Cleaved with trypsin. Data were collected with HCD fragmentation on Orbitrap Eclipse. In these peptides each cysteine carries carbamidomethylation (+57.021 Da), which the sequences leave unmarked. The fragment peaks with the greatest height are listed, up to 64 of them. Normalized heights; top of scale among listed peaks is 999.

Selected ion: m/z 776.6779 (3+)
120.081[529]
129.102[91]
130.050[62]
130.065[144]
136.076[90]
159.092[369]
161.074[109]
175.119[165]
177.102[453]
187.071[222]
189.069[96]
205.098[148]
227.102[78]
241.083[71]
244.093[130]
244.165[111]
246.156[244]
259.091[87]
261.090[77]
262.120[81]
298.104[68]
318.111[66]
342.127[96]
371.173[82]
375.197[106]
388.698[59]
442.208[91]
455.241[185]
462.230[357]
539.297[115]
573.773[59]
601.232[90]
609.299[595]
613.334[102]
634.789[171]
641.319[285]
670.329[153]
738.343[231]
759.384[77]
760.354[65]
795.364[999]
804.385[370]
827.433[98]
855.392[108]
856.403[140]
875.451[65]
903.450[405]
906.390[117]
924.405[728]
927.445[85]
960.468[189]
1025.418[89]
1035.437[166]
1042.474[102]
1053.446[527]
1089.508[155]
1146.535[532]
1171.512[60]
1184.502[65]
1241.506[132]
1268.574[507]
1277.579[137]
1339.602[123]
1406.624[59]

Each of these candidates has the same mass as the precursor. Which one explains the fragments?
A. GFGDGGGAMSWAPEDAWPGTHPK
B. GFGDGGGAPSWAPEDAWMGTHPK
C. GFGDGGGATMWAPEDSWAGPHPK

Answer B: GFGDGGGAPSWAPEDAWMGTHPK. Counting the matched b and y ions gives 5 for A, 13 for B and 4 for C.

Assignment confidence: 0.99
Assigned peaks:
imm(F): 120.081
y(1)-H2O: 129.102
imm(W): 159.092
a(2): 177.102
b(2): 205.098
y(2): 244.165
b(3): 262.120
int(PED): 342.127
int(PSW): 371.173
int(APSW): 442.208
y(5): 539.297
b(8)-H2O: 601.232
y(11)++: 634.789
y(6): 670.329
y(15)++: 855.392
y(7): 856.403
y(8): 927.445
y(9): 1042.474
y(21)-H2O++: 1053.446
y(10): 1171.512
y(11): 1268.574
y(12): 1339.602